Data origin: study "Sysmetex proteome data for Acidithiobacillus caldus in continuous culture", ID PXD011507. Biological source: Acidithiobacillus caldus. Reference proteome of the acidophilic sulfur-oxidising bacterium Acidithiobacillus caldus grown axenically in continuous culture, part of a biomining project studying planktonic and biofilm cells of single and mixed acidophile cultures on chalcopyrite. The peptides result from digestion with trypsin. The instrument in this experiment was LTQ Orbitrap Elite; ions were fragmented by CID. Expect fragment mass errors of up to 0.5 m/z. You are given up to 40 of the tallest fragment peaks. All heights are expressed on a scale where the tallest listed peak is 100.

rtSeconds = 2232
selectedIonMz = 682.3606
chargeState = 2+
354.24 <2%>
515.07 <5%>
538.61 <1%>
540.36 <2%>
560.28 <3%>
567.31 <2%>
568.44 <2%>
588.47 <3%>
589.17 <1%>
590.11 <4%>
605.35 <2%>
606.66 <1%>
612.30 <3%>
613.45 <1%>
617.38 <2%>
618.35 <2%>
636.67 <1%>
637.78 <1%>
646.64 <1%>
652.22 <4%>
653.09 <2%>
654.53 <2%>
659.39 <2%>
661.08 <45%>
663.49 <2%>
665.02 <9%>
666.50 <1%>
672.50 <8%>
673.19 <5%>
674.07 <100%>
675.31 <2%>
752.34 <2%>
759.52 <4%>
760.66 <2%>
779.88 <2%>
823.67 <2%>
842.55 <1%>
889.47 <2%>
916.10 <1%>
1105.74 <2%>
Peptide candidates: not identified
Measured neutral mass: 1362.707 Da